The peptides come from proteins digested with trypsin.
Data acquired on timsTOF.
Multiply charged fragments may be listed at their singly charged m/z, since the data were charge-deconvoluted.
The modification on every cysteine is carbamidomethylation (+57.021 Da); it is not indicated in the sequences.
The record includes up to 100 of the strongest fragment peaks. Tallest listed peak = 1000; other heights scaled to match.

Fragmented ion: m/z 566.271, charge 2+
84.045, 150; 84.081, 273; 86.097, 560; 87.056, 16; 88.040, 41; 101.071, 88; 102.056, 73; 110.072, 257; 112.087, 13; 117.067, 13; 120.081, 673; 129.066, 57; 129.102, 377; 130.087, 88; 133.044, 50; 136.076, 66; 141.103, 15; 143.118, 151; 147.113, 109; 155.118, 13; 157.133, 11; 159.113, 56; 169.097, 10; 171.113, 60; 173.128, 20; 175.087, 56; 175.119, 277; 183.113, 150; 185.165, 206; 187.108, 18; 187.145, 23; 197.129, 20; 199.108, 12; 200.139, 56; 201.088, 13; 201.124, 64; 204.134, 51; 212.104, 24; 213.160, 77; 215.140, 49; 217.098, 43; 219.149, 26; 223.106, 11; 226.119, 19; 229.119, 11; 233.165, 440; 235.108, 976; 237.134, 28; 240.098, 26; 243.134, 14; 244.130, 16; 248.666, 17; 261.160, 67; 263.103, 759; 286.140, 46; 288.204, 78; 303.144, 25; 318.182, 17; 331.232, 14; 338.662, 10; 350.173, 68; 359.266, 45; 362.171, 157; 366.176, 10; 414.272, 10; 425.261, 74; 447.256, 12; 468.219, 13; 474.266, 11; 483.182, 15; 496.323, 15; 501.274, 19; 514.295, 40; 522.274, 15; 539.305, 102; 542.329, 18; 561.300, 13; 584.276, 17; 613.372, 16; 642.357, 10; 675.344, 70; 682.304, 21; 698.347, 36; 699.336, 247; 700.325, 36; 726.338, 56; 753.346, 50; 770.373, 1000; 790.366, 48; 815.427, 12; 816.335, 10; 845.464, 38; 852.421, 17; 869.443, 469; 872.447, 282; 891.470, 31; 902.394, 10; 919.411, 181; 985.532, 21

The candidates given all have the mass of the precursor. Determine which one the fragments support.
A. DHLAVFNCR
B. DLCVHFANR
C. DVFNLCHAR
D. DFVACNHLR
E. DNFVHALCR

Select D (DFVACNHLR). b and y ion matches: 2 for A, 2 for B, 3 for C, 10 for D and 1 for E.

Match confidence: near certain, 99%
Annotation: {"86.097": "L/I immonium", "87.056": "N immonium", "88.040": "a1", "110.072": "H immonium", "112.087": "R-NH3 immonium", "120.081": "F immonium", "133.044": "C(cam) immonium", "143.118": "VA-CO internal", "171.113": "VA internal", "175.119": "y1", "235.108": "a2", "263.103": "b2", "288.204": "y2", "318.182": "FVA internal", "350.173": "y5++", "362.171": "b3", "425.261": "y3", "522.274": "y4-NH3", "539.305": "y4", "682.304": "y5-NH3", "699.336": "y5", "753.346": "y6-NH3", "770.373": "y6", "852.421": "y7-NH3", "869.443": "y7"}